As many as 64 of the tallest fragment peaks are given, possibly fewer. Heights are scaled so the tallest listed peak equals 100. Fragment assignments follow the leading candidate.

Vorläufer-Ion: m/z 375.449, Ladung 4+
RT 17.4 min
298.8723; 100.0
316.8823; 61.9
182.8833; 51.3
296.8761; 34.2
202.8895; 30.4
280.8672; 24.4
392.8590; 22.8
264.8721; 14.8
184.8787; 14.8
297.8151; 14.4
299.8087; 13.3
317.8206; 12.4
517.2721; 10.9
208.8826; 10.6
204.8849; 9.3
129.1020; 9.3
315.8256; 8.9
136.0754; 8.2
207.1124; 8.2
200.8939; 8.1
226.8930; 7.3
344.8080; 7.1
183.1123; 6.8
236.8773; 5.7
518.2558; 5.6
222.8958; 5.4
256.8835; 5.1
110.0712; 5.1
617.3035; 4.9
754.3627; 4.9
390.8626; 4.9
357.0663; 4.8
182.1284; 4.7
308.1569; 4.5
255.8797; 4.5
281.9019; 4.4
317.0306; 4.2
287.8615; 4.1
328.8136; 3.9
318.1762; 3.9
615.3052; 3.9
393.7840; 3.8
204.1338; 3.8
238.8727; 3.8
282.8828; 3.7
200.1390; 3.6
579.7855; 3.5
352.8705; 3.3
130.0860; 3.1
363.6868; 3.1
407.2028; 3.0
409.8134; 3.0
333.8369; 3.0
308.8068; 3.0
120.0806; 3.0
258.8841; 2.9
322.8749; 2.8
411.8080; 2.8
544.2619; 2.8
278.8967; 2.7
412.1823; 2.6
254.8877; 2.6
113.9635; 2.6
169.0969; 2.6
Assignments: y2 +GK at 204.1338, y3 +N at 318.1762, y5 +AE at 518.2558, y6 +P at 615.3052, y6++ at 308.1569, y10++ at 579.7855, y1-H2O at 129.1020, y1-NH3 at 130.0860, imm H at 110.0712, imm Y at 136.0754
Best candidate: IQVYSRHPAENGK 0.90
Modified residues: none | Elemental formula: C65H103N21O20 | Calculated mass: 1497.7688 Da | Share of listed intensity explained: 8% | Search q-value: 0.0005 | Taxon: Homo sapiens

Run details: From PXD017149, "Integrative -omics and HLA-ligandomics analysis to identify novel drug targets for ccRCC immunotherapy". The biological source of the sample is Homo sapiens. Recorded for this sample: material: tumor tissue; clinical group: clear cell renal cell carcinoma; extract: HLA class II peptides (Tü39 and L243 immunoprecipitation). Measurement was carried out with no protease digestion. Instrument and fragmentation method: LTQ Orbitrap, HCD.